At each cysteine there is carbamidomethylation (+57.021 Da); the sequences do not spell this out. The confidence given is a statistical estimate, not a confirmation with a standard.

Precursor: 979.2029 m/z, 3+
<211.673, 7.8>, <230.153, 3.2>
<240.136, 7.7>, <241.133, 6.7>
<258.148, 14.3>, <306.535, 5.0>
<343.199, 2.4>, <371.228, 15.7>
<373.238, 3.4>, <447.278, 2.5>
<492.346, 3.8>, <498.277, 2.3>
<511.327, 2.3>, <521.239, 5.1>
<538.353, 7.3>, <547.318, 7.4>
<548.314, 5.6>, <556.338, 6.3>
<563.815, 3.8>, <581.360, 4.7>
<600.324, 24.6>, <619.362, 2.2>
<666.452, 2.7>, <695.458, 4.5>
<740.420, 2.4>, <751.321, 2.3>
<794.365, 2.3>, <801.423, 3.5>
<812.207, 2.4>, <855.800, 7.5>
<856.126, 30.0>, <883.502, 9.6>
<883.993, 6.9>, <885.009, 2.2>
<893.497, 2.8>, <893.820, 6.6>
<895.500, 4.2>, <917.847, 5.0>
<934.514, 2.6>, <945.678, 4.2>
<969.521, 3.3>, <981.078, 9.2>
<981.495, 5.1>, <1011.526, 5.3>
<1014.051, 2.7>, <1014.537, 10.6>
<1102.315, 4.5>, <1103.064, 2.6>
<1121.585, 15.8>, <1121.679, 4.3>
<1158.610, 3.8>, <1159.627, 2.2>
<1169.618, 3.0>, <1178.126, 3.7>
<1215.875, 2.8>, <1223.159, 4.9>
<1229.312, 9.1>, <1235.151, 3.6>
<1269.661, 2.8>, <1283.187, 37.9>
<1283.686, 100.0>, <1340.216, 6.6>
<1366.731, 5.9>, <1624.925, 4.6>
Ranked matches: {"(carb)-TIIPLISQCTPKVELPQDQLATLTGR": 0.40, "something unlisted": 0.60}
Measured neutral mass: 2934.587 Da
Interpreted peaks:
* 547.32 = y5
* 600.32 = y11++
* 883.50 = y16++
* 1014.05 = y18++
* 1121.59 = y20++
* 1178.13 = y21++
* 1283.19 = y23++
* 855.80 = y23+++
* 893.50 = y24+++
* 258.15 = b2
* 371.23 = b3
* 581.36 = b5
* 1103.06 = b19++
* 1159.63 = b20++
* 1169.62 = y21-NH3++
* 240.14 = b2-H2O
* 230.15 = a2
* 1283.69 = y23++ isotope

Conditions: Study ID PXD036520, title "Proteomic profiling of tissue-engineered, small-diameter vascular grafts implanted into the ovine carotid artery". This one is from Ovis aries. The digesting enzyme was trypsin. Acquired on timsTOF Pro.